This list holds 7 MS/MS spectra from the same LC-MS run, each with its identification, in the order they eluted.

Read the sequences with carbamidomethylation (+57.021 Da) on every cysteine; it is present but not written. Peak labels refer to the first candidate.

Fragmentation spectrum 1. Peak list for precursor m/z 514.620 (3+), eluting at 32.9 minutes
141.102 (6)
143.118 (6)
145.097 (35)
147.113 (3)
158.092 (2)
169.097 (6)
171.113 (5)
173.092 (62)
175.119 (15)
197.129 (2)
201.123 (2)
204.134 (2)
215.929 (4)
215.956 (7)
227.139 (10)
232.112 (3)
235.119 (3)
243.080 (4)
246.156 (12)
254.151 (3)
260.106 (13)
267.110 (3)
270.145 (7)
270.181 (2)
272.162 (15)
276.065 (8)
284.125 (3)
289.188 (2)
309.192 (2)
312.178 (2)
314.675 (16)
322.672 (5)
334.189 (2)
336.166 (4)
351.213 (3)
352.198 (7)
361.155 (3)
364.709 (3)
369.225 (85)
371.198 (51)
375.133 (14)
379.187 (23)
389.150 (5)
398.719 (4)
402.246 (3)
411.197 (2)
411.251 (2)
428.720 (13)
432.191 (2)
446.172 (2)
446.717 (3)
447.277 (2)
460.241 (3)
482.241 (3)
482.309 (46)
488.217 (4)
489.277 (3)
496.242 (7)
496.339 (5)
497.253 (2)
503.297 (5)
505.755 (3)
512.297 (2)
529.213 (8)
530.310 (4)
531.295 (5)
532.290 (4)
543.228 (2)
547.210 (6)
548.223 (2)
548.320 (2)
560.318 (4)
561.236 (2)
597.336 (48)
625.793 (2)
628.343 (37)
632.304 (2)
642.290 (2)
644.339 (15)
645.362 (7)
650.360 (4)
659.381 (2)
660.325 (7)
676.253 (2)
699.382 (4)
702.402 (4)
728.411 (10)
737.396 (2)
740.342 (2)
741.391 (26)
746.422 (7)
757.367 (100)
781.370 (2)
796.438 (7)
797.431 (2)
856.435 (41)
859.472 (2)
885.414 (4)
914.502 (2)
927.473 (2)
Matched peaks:
147.113,y1 +K
531.295,y5
628.343,y6 +P
314.675,y6 2+
699.382,y7 +A
796.438,y8 +P
398.719,y8 2+
336.166,b3 +TPH
532.290,b5 +PV
645.362,b6 +L
746.422,b7 +T
914.502,b9 +PA
201.123,y2-NH3
728.411,b7-H2O
364.709,b7-H2O 2+
171.113,a2
Proposed sequence: TPHPVLTPAPANQAK [high]
Modifications: none
Order not shown by the fragments: T1-H3, P4-V5, A11-A14
Further peaks fit a co-eluting peptide: TAVCDIPPR [z=2] - b2 173.092, y1 175.119, b3 272.162, y3 369.225, b4 432.191, y4 482.309, y5 597.336, y6 757.367, y7 856.435, y8 927.473

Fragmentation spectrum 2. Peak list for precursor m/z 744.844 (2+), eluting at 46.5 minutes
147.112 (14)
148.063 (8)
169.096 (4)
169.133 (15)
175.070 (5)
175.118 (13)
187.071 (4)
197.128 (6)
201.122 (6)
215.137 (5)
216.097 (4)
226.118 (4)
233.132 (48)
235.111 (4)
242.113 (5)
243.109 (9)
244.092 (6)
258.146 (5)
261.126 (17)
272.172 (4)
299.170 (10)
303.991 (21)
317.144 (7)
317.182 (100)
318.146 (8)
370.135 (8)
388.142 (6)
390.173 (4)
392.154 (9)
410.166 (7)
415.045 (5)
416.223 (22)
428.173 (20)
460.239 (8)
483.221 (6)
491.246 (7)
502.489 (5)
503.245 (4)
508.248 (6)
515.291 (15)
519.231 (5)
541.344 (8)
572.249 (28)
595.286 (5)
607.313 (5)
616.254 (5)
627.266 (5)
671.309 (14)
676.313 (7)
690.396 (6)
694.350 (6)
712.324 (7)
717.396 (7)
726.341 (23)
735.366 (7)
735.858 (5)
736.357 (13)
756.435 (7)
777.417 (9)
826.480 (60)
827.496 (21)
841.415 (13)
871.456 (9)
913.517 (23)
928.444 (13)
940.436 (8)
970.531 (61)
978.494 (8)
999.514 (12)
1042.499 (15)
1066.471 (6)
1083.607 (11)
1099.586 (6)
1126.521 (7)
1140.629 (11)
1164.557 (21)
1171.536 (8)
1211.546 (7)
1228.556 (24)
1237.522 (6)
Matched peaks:
175.118,y1 +R
572.249,y4 +SYM[Oxidation]
671.309,y5 +V
841.415,y7 +GL
928.444,y8 +S
1042.499,y9 +N
1171.536,y10 +E
1228.556,y11 +G
261.126,b2 +M[Oxidation]I
318.146,b3 +G
508.248,y4-CH4SO
607.313,y5-CH4SO
777.417,y7-CH4SO
978.494,y9-CH4SO
1164.557,y11-CH4SO
1211.546,y11-NH3
197.128,b2-CH4SO
233.132,a2
258.146,int(SGL)
388.142,int(GENS)
Proposed sequence: M[Oxidation]IGENSGLVSYM[Oxidation]R [very high]
Modifications: oxidation on M1 and oxidation on M12
Order not shown by the fragments: M1-I2, G7-L8, S10-M12

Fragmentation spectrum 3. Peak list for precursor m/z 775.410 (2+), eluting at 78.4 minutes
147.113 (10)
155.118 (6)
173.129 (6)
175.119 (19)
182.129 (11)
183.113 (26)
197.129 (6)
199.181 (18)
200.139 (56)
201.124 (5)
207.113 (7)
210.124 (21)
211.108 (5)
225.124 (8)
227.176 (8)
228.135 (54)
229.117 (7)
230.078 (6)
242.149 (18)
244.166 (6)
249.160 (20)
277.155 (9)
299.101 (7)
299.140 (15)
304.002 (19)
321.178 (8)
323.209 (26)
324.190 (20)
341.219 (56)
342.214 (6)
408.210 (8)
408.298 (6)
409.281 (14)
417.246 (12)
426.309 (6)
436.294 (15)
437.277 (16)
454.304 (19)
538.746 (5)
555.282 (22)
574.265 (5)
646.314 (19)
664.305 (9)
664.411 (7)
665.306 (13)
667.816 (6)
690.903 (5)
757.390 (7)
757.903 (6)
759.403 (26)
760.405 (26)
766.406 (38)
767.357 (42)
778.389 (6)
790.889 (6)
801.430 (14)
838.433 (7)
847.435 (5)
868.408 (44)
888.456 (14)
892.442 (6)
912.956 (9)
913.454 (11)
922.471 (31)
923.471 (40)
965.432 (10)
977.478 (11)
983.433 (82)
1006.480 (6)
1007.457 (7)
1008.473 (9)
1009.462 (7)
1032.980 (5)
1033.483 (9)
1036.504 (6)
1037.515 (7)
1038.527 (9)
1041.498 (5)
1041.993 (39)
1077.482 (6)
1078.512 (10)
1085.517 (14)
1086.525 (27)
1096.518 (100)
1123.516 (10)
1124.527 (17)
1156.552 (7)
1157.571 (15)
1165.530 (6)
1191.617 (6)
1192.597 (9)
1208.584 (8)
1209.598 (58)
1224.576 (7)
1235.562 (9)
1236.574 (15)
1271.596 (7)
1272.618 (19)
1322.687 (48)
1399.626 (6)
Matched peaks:
147.113,y1 +K
321.178,y3 +SS
408.210,y4 +S
555.282,y5 +F
767.357,y7 +PD
868.408,y8 +T
983.433,y9 +D
1096.518,y10 +I
1209.598,y11 +I
1322.687,y12 +L
228.135,b2 +QV
341.219,b3 +L
454.304,b4 +I
965.432,y9-H2O
1078.512,y10-H2O
210.124,b2-H2O
211.108,b2-NH3
323.209,b3-H2O
324.190,b3-NH3
436.294,b4-H2O
437.277,b4-NH3
200.139,a2
426.309,a4
766.406,precursor-H2O 2+
199.181,int(LI-CO)
201.124,int(ID-CO)
227.176,int(LI)
229.117,int(ID)
Proposed sequence: QVLIIDTPDFSSSK [very high]
Modifications: none
Order not shown by the fragments: Q1-V2, P8-D9
Further peaks fit a co-eluting peptide: SREYQLNDSAAYYLNDLER [z=3] - y1 175.119, y3 417.246, y5 646.314, b5 664.305, y6 759.403, y7 922.471, b11 1235.562

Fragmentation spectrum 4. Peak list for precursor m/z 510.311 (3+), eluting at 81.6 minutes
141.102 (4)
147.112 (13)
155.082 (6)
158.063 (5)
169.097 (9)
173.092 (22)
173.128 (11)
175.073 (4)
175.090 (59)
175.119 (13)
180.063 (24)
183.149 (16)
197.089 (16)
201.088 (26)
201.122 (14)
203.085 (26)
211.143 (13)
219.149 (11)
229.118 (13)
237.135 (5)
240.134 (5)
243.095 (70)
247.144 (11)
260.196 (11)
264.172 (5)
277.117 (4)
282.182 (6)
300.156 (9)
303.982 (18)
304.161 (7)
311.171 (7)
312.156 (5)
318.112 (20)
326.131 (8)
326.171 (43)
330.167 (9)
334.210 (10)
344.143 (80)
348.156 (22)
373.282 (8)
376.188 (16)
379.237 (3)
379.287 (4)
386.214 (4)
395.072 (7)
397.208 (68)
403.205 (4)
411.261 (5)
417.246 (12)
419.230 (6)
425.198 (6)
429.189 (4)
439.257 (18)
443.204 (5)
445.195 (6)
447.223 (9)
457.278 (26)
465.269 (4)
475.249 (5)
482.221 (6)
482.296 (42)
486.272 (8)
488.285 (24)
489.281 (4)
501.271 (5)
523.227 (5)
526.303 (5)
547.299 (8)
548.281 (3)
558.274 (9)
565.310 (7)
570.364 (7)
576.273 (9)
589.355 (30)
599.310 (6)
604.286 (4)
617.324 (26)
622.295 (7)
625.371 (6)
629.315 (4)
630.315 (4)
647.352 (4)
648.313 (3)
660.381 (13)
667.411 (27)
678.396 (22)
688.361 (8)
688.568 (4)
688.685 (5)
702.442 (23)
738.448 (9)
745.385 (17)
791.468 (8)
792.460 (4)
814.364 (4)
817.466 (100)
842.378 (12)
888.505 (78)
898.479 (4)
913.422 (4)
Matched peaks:
147.112,y1 +K
457.278,y5
570.364,y6 +L
667.411,y7 +P
334.210,y7 2+
738.448,y8 +A
237.135,b2 +VH
565.310,b6
678.396,b7 +L
791.468,b8 +L
201.122,y2-NH3
547.299,b6-H2O
660.381,b7-H2O
Proposed sequence: VHGALSLLAPLPAAAK [high]
Modifications: none
Order not shown by the fragments: V1-H2, G3-S6, P12-A15
Further peaks fit a co-eluting peptide: VGGHAAEYGAEALER [z=3] - y1 175.119, y2 304.161, y3 417.246, y4 488.285, y5 617.324, b7 622.295, y6 688.361, y7 745.385, b9 842.378, b10 913.422

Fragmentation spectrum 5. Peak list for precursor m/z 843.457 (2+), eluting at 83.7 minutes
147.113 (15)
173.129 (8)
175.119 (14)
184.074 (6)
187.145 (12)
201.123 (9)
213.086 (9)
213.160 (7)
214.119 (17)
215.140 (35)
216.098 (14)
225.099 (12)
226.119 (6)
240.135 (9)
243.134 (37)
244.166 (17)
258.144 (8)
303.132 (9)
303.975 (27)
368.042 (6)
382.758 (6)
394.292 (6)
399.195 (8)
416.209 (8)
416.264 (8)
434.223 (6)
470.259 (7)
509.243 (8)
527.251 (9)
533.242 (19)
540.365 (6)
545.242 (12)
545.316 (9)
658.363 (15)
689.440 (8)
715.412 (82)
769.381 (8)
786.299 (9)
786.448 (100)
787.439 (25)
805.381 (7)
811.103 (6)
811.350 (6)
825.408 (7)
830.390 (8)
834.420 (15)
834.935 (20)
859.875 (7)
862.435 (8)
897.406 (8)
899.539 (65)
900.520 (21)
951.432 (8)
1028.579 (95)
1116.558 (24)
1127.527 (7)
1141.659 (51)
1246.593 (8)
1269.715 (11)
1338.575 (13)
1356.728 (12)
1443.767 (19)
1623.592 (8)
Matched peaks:
175.119,y1 +R
416.264,y3 +QL
715.412,y6 +GLE
786.448,y7 +A
899.539,y8 +I
1028.579,y9 +E
1141.659,y10 +L
1269.715,y11 +Q
1356.728,y12 +S
1443.767,y13 +S
243.134,b2 +LE
399.195,b4-H2O
527.251,b5-H2O
769.381,b7-H2O
215.140,a2
834.935,precursor-NH3 2+
216.098,int(SQ)
303.132,int(SSQ)
Proposed sequence: LESSQLEIAGLEQLR [very high]
Modifications: none
Order not shown by the fragments: L1-E2, G10-E12, Q13-L14

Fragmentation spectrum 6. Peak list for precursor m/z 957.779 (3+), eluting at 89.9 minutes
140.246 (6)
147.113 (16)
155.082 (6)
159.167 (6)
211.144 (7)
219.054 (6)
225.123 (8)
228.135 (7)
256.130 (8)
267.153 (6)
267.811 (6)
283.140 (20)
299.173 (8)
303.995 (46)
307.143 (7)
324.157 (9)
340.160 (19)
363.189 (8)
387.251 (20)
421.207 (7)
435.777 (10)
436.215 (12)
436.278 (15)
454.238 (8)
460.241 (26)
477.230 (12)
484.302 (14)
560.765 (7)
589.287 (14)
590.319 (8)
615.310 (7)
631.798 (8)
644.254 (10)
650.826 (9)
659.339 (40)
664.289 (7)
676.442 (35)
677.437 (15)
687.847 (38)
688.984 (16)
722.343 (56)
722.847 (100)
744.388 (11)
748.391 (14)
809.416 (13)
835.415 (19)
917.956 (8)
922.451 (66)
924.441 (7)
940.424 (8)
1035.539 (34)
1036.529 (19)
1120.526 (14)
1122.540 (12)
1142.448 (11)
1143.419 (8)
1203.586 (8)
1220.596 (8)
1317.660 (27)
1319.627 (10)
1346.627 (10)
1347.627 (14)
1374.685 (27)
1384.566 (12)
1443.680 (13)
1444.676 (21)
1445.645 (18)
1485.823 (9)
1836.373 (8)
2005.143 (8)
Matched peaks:
147.113,y1 +K
363.189,y3 +SE
477.230,y4 +N
590.319,y5 +L
748.391,y7 +SA
835.415,y8 +S
922.451,y9 +S
1035.539,y10 +L
1220.596,y12 +GQ
1317.660,y13 +P
659.339,y13 2+
1374.685,y14 +G
687.847,y14 2+
744.388,y15 2+ +I
1142.448,b10
1384.566,b12 +LE
1203.586,y12-NH3
650.826,y13-NH3 2+
283.140,int(PGQ)
299.173,int(GQL)
340.160,int(GPGQ)
Proposed sequence: MSENSYSLDDLEIGPGQLSSSALNSEK [very high]
Modifications: none
Order not shown by the fragments: M1-D10, L11-E12, G16-Q17, S21-A22, S25-E26

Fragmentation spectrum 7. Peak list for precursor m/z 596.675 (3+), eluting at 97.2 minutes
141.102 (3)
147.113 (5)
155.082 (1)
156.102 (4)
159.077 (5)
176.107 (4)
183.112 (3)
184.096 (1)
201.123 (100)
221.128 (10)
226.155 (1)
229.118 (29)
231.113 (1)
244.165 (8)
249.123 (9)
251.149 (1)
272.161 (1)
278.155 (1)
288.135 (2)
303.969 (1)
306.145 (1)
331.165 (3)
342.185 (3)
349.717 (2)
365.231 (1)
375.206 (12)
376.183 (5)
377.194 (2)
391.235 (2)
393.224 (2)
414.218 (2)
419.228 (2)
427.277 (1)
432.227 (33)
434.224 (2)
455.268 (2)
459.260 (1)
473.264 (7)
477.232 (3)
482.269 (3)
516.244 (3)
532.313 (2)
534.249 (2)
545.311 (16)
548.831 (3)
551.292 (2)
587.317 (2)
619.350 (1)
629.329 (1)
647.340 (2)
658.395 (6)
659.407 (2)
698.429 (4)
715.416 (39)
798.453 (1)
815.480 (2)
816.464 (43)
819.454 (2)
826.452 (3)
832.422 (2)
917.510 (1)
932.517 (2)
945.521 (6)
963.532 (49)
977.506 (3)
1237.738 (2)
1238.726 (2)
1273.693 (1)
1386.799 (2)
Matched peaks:
147.113,y1 +K
244.165,y2 +P
698.429,y6
349.717,y6 2+
1237.738,y11
815.480,y15 2+
159.077,b2 +SA
551.292,b6
977.506,b10
226.155,y2-H2O
Proposed sequence: SAAAIHPSLEIPMLIPK [high]
Modifications: none
Order not shown by the fragments: S1-A2, A3-H6, P7-E10, P12-I15
Further peaks fit a co-eluting peptide: DIFTGLIGPMK [z=2] - b2 229.118, y2 278.155, y3 375.206, y4 432.227, b4 477.232, y5 545.311, b6 647.340, y6 658.395, y7 715.416, y8 816.464, y9 963.532

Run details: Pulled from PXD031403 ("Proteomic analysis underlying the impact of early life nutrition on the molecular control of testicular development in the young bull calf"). Origin (species): Bos taurus. The proteins were cleaved with trypsin. How were the spectra acquired? On Q Exactive, using HCD.